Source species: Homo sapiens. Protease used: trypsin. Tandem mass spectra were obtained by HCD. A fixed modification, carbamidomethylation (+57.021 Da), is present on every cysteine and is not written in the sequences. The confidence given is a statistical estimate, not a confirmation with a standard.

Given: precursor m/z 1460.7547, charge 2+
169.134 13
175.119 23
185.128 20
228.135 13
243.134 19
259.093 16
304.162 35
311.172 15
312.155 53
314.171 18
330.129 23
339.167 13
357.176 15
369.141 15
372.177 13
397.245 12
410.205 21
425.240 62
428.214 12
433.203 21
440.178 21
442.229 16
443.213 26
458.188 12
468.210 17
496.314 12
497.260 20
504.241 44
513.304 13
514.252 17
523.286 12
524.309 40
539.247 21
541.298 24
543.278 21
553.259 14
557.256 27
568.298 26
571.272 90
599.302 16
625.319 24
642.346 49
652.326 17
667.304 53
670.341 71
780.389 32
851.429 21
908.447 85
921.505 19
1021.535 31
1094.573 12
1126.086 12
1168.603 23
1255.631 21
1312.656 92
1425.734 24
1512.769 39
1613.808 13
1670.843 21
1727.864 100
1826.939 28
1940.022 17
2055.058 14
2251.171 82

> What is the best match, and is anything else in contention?
ALEEAGVPVDLVGGTSIGSFIGALYAEER [confident, 99%]

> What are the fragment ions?
y1 175.119
y2 304.162
y3 433.203
y4 504.241
y5 667.304
y6 780.389
y7 851.429
y8 908.447
y9 1021.535
y10 1168.603
y11 1255.631
y12 1312.656
y13 1425.734
y14 1512.769
y15 1613.808
y16 1670.843
y17 1727.864
y18 1826.939
y19 1940.022
y20 2055.058
y22 2251.171
y22^2+ 1126.086
b2 185.128
b3 314.171
b4 443.213
b5 514.252
b6 571.272
b7 670.341
b11 1094.573
b6-H2O 553.259
b7-H2O 652.326
a6 543.278
a7 642.346
int(AGV) 228.135
int(LE) 243.134
int(EE) 259.093
int(PVD) 312.155
int(EEA) 330.129
int(EAGV) 357.176
int(LEE) 372.177
int(PVDL) 425.240
int(PVDLV) 524.309

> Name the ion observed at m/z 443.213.
m/z: 443.213 | Ion: b4 | Description: the first 4 residues (ALEE), charge 1+